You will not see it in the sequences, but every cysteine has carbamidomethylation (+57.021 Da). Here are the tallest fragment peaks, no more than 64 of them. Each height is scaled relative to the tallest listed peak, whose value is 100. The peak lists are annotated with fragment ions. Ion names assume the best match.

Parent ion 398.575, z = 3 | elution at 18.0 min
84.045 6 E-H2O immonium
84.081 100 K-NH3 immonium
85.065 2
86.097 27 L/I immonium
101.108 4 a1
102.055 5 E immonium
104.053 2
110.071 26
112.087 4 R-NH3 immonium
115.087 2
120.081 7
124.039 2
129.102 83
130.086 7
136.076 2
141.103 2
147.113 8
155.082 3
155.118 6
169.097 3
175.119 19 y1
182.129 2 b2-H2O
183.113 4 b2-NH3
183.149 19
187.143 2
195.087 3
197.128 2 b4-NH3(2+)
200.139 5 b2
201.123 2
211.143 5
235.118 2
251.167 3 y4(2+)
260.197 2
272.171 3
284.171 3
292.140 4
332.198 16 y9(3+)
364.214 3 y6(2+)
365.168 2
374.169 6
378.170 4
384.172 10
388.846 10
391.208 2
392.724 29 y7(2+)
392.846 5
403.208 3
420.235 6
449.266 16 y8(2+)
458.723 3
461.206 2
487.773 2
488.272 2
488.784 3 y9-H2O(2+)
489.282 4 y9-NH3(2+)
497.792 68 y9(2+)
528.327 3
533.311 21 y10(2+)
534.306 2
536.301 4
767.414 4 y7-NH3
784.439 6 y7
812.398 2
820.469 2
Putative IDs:
1. KAPIGPEAVRR - 99%
Calculated monoisotopic mass: 1192.7040 Da
Intensity explained: 56%
Backbone bonds with an ion: 7 of 10
Protein match: Uncharacterized protein (Moth_0522, Q2RL37)
Species: Moorella thermoacetica
Observed mass: 1192.703 Da
Order not shown by the fragments: P6-E7, A8-R10

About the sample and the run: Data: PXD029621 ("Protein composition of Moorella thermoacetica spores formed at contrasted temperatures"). Taxonomy: Moorella thermoacetica ATCC 39073. The study asks how sporulation temperature affects the structure and protein composition of Moorella thermoacetica spores. Spores were produced at the optimal (55 °C) or low-limit (45 °C) temperature, and total spore protein extracts were compared by label-free shotgun proteomics on three biological replicates per temperature. The sample: strain: ATCC 39073; material: spores; treatment: sporulation at 55 °C; medium: meat liver agar; extract: total spore protein extract. The proteins were cleaved with trypsin. Fragmentation was carried out by HCD, with Exactive Plus as the instrument.